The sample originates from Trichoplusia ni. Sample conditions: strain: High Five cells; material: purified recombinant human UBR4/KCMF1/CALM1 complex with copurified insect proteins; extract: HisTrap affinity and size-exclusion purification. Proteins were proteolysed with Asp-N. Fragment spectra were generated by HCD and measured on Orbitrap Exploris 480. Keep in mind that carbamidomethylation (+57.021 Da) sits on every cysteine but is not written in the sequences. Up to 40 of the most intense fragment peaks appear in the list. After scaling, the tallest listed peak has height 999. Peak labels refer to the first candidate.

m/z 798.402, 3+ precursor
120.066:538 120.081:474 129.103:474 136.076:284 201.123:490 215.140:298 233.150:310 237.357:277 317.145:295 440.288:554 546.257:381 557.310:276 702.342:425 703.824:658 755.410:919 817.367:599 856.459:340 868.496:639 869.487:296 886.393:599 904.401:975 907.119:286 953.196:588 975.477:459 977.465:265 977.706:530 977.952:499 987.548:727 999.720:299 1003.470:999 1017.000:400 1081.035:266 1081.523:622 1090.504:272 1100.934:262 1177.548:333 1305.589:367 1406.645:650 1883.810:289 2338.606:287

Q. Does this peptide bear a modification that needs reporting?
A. No, nothing to report.

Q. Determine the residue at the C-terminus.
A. Threonine, written T.

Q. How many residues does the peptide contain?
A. It contains 21 residues.

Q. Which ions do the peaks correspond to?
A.
m/z 120.066: y1 +T
m/z 233.150: y2 +I
m/z 987.548: y8
m/z 702.342: b6
m/z 817.367: b7 +D
m/z 904.401: b8 +S
m/z 1003.470: b9 +V
m/z 1090.504: b10 +S
m/z 1305.589: b12 +SQ
m/z 1406.645: b13 +T
m/z 703.824: b13^2+
m/z 1081.035: b19^2+
m/z 215.140: y2-H2O
m/z 886.393: b8-H2O
m/z 975.477: a9
m/z 317.145: SQT internal
m/z 440.288: PTLK internal
m/z 557.310: LKWE internal
m/z 755.410: PTLKWE internal

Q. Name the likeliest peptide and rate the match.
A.
1) DTRTIDDSVSSQTPTLKWEIT	0.99

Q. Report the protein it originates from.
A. Eukaryotic translation initiation factor 3 subunit I (LOC113494477, A0A7E5VK21), residues 126 to 146.

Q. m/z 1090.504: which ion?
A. Peak m/z 1090.504 -> b10: the first 10 residues (DTRTIDDSVS), charge 1+.

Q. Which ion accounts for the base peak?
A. m/z 1003.470 is due to b9, that is, the first 9 residues (DTRTIDDSV), charge 1+.